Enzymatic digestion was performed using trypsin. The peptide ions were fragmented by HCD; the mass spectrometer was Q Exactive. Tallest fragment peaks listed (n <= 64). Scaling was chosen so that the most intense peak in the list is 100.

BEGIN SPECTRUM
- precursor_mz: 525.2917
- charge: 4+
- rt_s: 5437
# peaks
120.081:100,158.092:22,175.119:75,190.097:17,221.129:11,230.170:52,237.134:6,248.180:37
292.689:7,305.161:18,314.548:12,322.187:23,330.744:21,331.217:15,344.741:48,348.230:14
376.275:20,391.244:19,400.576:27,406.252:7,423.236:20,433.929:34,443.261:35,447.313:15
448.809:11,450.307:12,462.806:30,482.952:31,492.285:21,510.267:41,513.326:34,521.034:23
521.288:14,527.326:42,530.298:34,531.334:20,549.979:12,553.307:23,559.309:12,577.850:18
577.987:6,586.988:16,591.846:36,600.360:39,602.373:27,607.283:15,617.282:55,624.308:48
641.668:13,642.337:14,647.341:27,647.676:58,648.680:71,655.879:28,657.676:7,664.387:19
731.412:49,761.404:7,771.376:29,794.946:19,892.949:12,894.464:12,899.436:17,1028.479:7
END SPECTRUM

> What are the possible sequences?
[TMT6plex]-TK[TMT6plex]PREEQFNSTFR
Match confidence: near certain, 99%
Could also be: none in contention

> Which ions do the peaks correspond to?
120.08 [Imm-F] | 158.09 [y1-NH3] | 175.12 [y1] | 230.17 [intact tag] | 305.16 [y2-NH3] | 314.55 [b4(3+)] | 322.19 [y2] | 331.22 [b1] | 344.74 [b2(2+)] | 400.58 [b6(3+)] | 423.24 [y3] | 443.26 [b7(3+)] | 462.81 [b4-NH3(2+)] | 492.29 [b8(3+)] | 510.27 [y4] | 521.03 [precursor-NH3(4+)] | 521.29 [precursor-NH3(4+) iso1] | 527.33 [b5-NH3(2+)] | 530.30 [b9(3+)] | 559.31 [b10(3+)] | 591.85 [b6-NH3(2+)] | 600.36 [b6(2+)] | 607.28 [y5-NH3] | 624.31 [y5] | 655.88 [b7-NH3(2+)] | 664.39 [b7(2+)] | 771.38 [y6] | 794.95 [b9(2+)] | 899.44 [y7] | 1028.48 [y8]
Another precursor seems to contribute: [TMT6plex]-TVTAEVQPQC[Carbamidomethyl]GR/3 at m/z 525.61, with 531.33 [b3] | 602.37 [b4] | 617.28 [y5] | 731.41 [b5]